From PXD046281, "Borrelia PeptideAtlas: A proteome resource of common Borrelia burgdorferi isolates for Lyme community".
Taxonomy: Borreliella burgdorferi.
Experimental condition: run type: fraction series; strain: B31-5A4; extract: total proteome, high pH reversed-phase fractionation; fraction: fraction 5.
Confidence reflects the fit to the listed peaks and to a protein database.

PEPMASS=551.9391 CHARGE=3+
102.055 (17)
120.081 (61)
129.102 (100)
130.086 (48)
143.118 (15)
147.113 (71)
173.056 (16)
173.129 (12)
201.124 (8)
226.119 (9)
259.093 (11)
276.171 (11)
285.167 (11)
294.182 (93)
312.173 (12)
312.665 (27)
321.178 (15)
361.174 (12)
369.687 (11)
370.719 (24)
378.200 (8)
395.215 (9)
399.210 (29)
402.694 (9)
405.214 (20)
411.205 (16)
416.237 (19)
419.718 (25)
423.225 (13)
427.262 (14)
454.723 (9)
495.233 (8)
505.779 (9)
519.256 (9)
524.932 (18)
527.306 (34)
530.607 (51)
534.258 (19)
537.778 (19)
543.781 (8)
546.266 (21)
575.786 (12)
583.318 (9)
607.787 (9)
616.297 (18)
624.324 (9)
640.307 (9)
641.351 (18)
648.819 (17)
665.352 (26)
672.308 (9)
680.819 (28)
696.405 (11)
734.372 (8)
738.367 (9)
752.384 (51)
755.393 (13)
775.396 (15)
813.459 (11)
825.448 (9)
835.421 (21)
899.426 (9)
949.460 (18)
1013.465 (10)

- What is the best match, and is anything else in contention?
  RQNKNNM[Oxidation]SLEEFK
Conf.: very strong, 99%

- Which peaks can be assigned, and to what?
  129.102 -> y1-H2O, 294.182 -> y2, 147.113 -> y1, 120.081 -> imm. F, 752.384 -> y6, 530.607 -> parent-CH4SO^3+, 130.086 -> y1-NH3, 527.306 -> b4, 399.210 -> b3, 680.819 -> b11^2+, 312.665 -> b5-NH3^2+, 665.352 -> y5, 546.266 -> parent-NH3^3+, 835.421 -> y7-CH4SO, 405.214 -> y3-H2O, 534.258 -> y4-H2O, 949.460 -> y8-CH4SO, 616.297 -> b10^2+, 641.351 -> b5, 102.055 -> imm. E, 321.178 -> b5^2+, 423.225 -> y3, 755.393 -> b6, 312.173 -> b5-H2O^2+, 173.129 -> int. SL-CO, 369.687 -> b6-NH3^2+, 276.171 -> y2-H2O, 285.167 -> b2, 259.093 -> int. EE, 1013.465 -> y8, 624.324 -> b5-NH3, 899.426 -> y7, 607.787 -> b10-NH3^2+, 738.367 -> b6-NH3, 672.308 -> b11-NH3^2+, 378.200 -> b6^2+, 201.124 -> int. SL, 495.233 -> b8^2+, 734.372 -> y6-H2O

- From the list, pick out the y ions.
  y1, y2, y3, y5, y6, y7 and y8.

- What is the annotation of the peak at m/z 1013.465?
  The peak at m/z 1013.465 is assigned to y8, which represents the last 8 residues (NMSLEEFK), charge 1+.

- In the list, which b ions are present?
  b2, b3, b4, b5, b6, b8, b10 and b11.

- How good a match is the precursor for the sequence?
  Computed m/z 551.9386, giving +0.9 ppm error.